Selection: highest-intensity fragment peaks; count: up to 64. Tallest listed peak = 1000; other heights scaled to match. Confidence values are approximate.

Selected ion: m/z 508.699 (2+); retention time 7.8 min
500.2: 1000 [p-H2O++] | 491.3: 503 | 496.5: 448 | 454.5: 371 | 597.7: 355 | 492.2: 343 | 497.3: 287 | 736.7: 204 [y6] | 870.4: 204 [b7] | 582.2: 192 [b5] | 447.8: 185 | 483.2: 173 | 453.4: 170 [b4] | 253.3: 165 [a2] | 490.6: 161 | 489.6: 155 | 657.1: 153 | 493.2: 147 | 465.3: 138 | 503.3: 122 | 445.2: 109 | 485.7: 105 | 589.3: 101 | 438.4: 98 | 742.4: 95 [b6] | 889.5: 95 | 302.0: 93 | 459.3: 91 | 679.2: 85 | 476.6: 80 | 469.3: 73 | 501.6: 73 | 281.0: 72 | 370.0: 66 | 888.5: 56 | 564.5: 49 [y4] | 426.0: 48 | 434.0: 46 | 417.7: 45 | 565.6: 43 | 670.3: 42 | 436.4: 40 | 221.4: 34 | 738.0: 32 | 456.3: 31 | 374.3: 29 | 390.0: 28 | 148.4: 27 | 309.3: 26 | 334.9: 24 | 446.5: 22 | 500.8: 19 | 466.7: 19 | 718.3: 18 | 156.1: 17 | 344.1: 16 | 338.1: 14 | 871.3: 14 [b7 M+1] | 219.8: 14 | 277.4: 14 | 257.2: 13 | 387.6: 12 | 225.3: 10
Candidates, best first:
1. C[+39.9949]HGDEC[+57.0215]KK [70%]

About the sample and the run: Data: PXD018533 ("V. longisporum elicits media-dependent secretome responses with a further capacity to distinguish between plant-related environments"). Material from Verticillium longisporum was analysed. Experimental condition: strain: Vl43; material: culture supernatant (exoproteome); medium: simulated xylem medium; time: 4 days in test medium after 4 days pre-culture. Protein digestion was performed with trypsin. The fragmentation method was CID, and the measurements were made on LTQ Orbitrap Velos. Fragment masses are of low resolution, good to about 0.5 m/z.